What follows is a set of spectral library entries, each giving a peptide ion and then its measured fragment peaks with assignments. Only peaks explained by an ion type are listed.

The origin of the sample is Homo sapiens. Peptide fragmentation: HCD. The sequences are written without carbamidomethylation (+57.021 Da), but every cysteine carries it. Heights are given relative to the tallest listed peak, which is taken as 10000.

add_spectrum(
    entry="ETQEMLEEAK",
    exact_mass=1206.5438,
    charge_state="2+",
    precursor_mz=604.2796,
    mass_to_charge=[129.102, 130.086, 147.113, 203.104, 213.087, 218.150, 329.182, 341.145, 347.192, 458.226, 470.187, 476.236, 480.229, 589.321, 720.360, 831.392, 849.402, 960.435, 977.460],
    rel=[1716, 791, 1967, 856, 3154, 5493, 2271, 2961, 2273, 1749, 6255, 5967, 3318, 8965, 7959, 2532, 10000, 3218, 2407],
    assignment=["y1-H2O", "y1-NH3", "y1", "a2", "b2-H2O", "y2", "y3-H2O", "b3-H2O", "y3", "y4-H2O", "b4-H2O", "y4", "y8-H2O^2+", "y5", "y6", "y7-H2O", "y7", "y8-NH3", "y8"]
)
P(correct): 99%

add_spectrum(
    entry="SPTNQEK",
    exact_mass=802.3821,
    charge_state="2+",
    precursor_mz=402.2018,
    mass_to_charge=[129.103, 130.087, 147.113, 157.098, 167.082, 185.093, 258.146, 276.157, 286.140, 358.684, 393.196, 404.217, 518.260, 601.297, 619.306, 716.362],
    rel=[2610, 615, 1828, 4904, 481, 4169, 494, 370, 368, 10000, 1702, 409, 2925, 474, 8247, 1386],
    assignment=["y1-H2O", "y1-NH3", "y1", "a2", "b2-H2O", "b2", "a3", "y2", "b3", "y6^2+", "precursor-H2O^2+", "y3", "y4", "y5-H2O", "y5", "y6"]
)
P(correct): 99%

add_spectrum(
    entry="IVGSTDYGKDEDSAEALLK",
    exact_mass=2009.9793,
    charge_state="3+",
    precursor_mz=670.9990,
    mass_to_charge=[147.113, 185.165, 186.123, 187.144, 213.160, 217.082, 256.092, 260.197, 270.181, 274.103, 361.135, 373.280, 444.318, 573.362, 609.819, 638.324, 644.396, 719.855, 720.356, 731.429, 777.370, 818.887, 827.894, 846.464, 871.407, 890.916, 891.417, 899.921, 940.454, 949.454, 975.502, 1090.525, 1218.623, 1275.641, 1438.710],
    rel=[1499, 9103, 338, 1159, 2729, 289, 368, 2177, 373, 279, 892, 722, 970, 426, 332, 639, 351, 1447, 1737, 1027, 822, 312, 972, 557, 1015, 911, 1341, 10000, 402, 2874, 703, 2137, 520, 2119, 502],
    assignment=["y1", "a2", "int GK", "y3^2+", "b2", "int TD", "int DSA-H2O", "y2", "b3", "int DSA", "int GSTD", "y3", "y4", "y5", "y11^2+", "y12^2+", "y6", "y13^2+", "y13^2+ isotope", "y7", "y14^2+", "y15-H2O^2+", "y15^2+", "y8", "y16^2+", "y17-H2O^2+", "y17-H2O^2+ isotope", "y17^2+", "y18-H2O^2+", "y18^2+", "y9", "y10", "y11", "y12", "y13"]
)
P(correct): 99%

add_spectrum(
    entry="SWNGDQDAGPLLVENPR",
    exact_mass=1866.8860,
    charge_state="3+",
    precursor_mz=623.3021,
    mass_to_charge=[155.081, 159.091, 175.119, 183.149, 185.164, 201.123, 211.143, 213.159, 229.118, 244.092, 246.123, 255.145, 268.164, 272.171, 274.118, 324.226, 369.186, 386.213, 415.157, 469.275, 497.245, 515.258, 560.208, 614.324, 727.407, 785.282, 786.274, 803.291, 840.493, 856.326, 913.337, 914.332, 931.349, 937.546, 994.567, 1065.607, 1123.482, 1124.474, 1141.479, 1180.626],
    rel=[355, 317, 508, 1389, 422, 479, 933, 266, 335, 434, 1713, 784, 423, 1438, 1700, 477, 340, 2125, 300, 1329, 167, 5483, 313, 10000, 7319, 316, 352, 908, 1588, 300, 1077, 1100, 1764, 1935, 1471, 341, 304, 396, 776, 274],
    assignment=["int GP", "imm(W)", "y1", "int PL-CO", "int LV-CO", "int VE-CO", "int PL", "int LV", "int VE", "int DQ", "a2", "y2-NH3", "int GPL", "y2", "b2", "int PLL", "y3-NH3", "y3", "int NGDQ", "y8^2+", "y4-H2O", "y4", "b5", "y5", "y6", "b7-H2O", "b7-NH3", "b7", "y7", "b8-H2O", "b9-H2O", "b9-NH3", "b9", "y8", "y9", "y10", "b11-H2O", "b11-NH3", "b11", "y11"]
)
P(correct): 99%

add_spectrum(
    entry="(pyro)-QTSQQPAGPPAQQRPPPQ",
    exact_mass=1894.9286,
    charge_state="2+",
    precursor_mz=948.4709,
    mass_to_charge=[101.071, 185.092, 195.112, 198.087, 216.098, 226.119, 244.129, 300.117, 317.145, 341.183, 344.155, 410.164, 428.176, 438.234, 445.203, 539.206, 556.238, 558.301, 586.813, 594.332, 670.859, 850.447, 1018.536, 1115.596, 1172.617, 1340.712, 1458.686, 1459.682],
    rel=[1154, 1053, 779, 1400, 4907, 1418, 3750, 991, 2964, 4873, 786, 1208, 4617, 10000, 1249, 1157, 6606, 6792, 943, 3066, 5215, 1072, 3577, 6509, 6719, 8721, 1283, 1547],
    assignment=["imm(Q)", "a2", "int PP", "int SQ-H2O", "int SQ", "y2-H2O", "y2", "b3", "int TSQ", "y3", "int SQQ", "b4-H2O", "b4", "y4", "int TSQQ", "b5-NH3", "b5", "y10^2+", "y11^2+", "y5", "y13^2+", "y7", "y9", "y10", "y11", "y13", "b14", "b14 isotope"]
)
P(correct): 99%